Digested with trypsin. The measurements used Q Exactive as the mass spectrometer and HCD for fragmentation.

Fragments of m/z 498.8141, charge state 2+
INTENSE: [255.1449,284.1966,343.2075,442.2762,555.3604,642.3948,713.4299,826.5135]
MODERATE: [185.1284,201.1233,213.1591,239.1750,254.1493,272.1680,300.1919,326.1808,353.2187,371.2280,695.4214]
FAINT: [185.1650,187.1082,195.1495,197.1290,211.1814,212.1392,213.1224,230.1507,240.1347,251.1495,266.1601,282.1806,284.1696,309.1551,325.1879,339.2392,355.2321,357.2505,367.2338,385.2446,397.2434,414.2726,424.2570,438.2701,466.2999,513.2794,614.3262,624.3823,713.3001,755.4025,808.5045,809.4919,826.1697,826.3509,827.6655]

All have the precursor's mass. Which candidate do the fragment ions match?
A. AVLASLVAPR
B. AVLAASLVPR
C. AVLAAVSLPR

AVLASLVAPR, option A. Matches among the b and y ions: 8 for A, 6 for B and 6 for C.

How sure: high, 99%
Interpreted peaks: internal LA at 185.1284; internal VL-CO at 185.1650; internal SL at 201.1233; internal VL at 213.1591; y2-NH3 at 255.1449; y2 at 272.1680; internal SLV-H2O at 282.1806; b3 at 284.1966; internal SLV at 300.1919; y3-NH3 at 326.1808; y3 at 343.2075; b4 at 355.2321; internal VLAS at 371.2280; internal LASL at 385.2446; b5-H2O at 424.2570; y4 at 442.2762; y6-H2O at 624.3823; y6 at 642.3948; y7-H2O at 695.4214; y7 at 713.4299; y8-H2O at 808.5045; y8-NH3 at 809.4919; y8 at 826.5135